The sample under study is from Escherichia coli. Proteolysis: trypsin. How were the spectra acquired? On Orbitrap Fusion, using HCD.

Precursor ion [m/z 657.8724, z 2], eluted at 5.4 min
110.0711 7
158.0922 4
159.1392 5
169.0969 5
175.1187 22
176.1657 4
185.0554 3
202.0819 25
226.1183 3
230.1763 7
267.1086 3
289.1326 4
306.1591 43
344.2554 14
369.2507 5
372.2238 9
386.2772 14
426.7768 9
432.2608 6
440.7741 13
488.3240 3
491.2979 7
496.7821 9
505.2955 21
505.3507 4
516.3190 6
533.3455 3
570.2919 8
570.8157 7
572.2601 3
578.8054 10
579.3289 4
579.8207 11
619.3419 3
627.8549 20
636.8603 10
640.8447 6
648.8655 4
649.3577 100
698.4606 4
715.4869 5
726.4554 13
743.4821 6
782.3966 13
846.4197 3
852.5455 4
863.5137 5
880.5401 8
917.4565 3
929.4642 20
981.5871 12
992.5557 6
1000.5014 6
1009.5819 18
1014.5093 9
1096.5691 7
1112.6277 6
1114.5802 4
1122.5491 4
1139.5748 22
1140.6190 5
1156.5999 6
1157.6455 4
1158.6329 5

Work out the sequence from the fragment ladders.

Precursor (2+) at m/z 657.8724: neutral mass 1313.730 Da.

With water plus a proton (19.018) as the starting point, the y ladder from the C-terminus reads:
y1 175.1187: +156.1009 = R
y2 306.1591: +131.0404 = M
y4 572.2601: +266.1010 = possibly E + H
y6 782.3966: +210.1365 = possibly L/I + P
y7 929.4642: +147.0676 = F
Between the last y ion and the whole peptide (MH+): 385.27 = R with the terminal +229.16

b series from the N-terminal end, starting value H+ (1.007):
b1 386.2772: +385.2699 = R with the terminal +229.16
b2 533.3455: +147.0683 = F
b4 743.4821: +210.1366 = possibly L/I + P
b5 880.5401: +137.0580 = H
b6 1009.5819: +129.0418 = E
b7 1140.6190: +131.0371 = M
Mass difference, last b ion to MH+ minus H2O: 156.11 = R

What the steps support is (+229.16)-RF<gap 210.1366>HEMR; they leave the rest open.

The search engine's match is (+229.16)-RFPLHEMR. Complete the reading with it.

Gap 210.1366 -> PL (210.137)
The peptide's calculated mass is 1313.723 Da.

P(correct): 99%
Assigned peaks: immonium H 110.0711 | y1-NH3 158.0922 | y1 175.1187 | HE internal 267.1086 | y2-NH3 289.1326 | y2 306.1591 | b1 386.2772 | b5-NH3(2+) 432.2608 | b5(2+) 440.7741 | b6-NH3(2+) 496.7821 | b6(2+) 505.2955 | a2 505.3507 | b2-NH3 516.3190 | b2 533.3455 | b7(2+) 570.8157 | y4 572.2601 | parent-H2O(2+) 648.8655 | parent-NH3(2+) 649.3577 | a4 715.4869 | b4-NH3 726.4554 | b4 743.4821 | y6 782.3966 | a5 852.5455 | b5-NH3 863.5137 | b5 880.5401 | y7 929.4642 | a6 981.5871 | b6-NH3 992.5557 | b6 1009.5819 | a7 1112.6277 | b7 1140.6190